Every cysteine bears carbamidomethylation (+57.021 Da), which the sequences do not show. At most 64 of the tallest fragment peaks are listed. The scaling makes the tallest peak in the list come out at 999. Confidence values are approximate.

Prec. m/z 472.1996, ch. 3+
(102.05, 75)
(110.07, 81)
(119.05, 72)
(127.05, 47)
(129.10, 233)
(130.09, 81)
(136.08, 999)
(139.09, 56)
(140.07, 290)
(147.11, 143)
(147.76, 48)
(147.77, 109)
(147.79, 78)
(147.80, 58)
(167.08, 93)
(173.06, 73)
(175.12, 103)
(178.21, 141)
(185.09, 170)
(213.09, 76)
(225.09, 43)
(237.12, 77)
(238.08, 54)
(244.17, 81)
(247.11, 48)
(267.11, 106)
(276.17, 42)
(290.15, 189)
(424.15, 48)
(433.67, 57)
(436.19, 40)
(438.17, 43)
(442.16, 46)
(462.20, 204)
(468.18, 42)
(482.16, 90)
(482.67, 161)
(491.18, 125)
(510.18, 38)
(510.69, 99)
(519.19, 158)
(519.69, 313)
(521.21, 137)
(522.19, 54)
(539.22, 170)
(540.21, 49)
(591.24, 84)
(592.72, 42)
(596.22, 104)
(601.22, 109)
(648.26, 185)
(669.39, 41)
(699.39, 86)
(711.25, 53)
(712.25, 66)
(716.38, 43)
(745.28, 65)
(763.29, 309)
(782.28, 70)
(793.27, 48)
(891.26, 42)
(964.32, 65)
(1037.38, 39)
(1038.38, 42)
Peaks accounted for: [(175.12, "y(1)"), (290.15, "y(2)"), (462.20, "y(4)"), (591.24, "y(5)"), (648.26, "y(6)"), (763.29, "y(7)"), (267.11, "b(2)"), (438.17, "b(4)"), (539.22, "b(5)"), (745.28, "y(7)-H2O"), (521.21, "b(5)-H2O"), (522.19, "b(5)-NH3"), (102.05, "imm E"), (110.07, "imm H")]
Likeliest peptide: HENGTIN[Deamidated]GEGDDR
Match probability: 99%
Mods: deamidation on N7
Molecular formula: C54H83N19O26
Order taken from the database: H1-E2, N3-G4, G10-D11

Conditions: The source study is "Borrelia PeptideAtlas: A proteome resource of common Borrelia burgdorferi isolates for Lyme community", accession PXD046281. The sample derives from Borreliella burgdorferi. Experimental condition: run type: fraction series; strain: B31-5A4; extract: total proteome, high pH reversed-phase fractionation; fraction: fraction 2.